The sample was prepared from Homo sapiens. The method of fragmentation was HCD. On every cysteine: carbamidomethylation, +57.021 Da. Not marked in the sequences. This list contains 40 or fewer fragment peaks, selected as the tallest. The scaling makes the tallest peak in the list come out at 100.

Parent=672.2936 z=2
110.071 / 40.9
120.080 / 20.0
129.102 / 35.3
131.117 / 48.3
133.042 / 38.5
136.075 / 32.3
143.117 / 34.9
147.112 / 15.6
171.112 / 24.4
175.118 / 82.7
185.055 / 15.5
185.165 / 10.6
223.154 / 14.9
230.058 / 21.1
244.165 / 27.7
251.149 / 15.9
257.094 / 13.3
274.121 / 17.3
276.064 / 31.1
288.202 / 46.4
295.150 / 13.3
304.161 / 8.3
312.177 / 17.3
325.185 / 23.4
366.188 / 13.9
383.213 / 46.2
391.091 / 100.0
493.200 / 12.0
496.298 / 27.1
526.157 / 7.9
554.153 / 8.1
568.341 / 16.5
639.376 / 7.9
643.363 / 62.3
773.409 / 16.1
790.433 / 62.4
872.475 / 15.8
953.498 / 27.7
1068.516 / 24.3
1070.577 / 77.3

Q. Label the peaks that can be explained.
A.
391.09 b3
175.12 y1
790.43 y6
643.36 y5
383.21 y3
110.07 immonium H
133.04 a1
136.08 immonium Y
276.06 b2
953.50 y7
496.30 y4
1068.52 y8
120.08 immonium F
312.18 y2
773.41 y6-NH3
366.19 y3-NH3
295.15 y2-NH3
554.15 b4
526.16 a4

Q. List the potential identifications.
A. CDDYFFIAHR
Certainty: 0.99

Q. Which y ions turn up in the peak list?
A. y1, y2, y3, y4, y5, y6, y7 and y8.